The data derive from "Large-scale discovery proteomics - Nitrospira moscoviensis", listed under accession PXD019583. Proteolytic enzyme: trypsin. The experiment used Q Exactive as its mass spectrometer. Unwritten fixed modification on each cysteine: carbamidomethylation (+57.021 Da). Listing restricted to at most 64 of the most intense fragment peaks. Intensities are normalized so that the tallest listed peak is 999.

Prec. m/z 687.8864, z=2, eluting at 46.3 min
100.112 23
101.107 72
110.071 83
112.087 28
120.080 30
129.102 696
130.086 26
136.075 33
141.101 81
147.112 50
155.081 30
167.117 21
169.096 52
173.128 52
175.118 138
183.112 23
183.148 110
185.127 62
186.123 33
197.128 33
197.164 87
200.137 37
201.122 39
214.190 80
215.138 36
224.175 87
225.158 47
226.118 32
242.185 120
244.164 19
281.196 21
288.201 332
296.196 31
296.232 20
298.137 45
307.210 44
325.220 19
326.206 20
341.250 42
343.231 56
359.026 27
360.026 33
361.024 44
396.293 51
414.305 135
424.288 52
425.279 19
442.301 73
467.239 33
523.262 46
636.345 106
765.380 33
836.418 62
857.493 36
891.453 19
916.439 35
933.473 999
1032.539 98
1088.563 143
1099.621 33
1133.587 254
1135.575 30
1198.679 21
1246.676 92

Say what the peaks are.
- a1, 101.11
- immonium R-NH3, 112.09
- immonium Y, 136.08
- internal PA-CO, 141.10
- internal PA, 169.10
- internal TV-CO, 173.13
- y1, 175.12
- internal TV-H2O, 183.11
- internal VP, 197.13
- internal TV, 201.12
- a2, 214.19
- internal LT, 215.14
- b2-H2O, 224.18
- b2-NH3, 225.16
- b2, 242.19
- internal PAE, 298.14
- b3-H2O, 325.22
- b3-NH3, 326.21
- b3, 343.23
- a4, 414.31
- b4-H2O, 424.29
- b4-NH3, 425.28
- b4, 442.30
- y9^2, 467.24
- y5, 523.26
- y6, 636.35
- y7, 765.38
- y8, 836.42
- y9-NH3, 916.44
- y9, 933.47
- y10, 1032.54
- y11, 1133.59
- y12, 1246.68

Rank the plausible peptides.
  KLTVPAELGYGAR (0.99)

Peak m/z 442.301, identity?
m/z 442.301 is labelled b4, which refers to the first 4 residues (KLTV), charge 1+.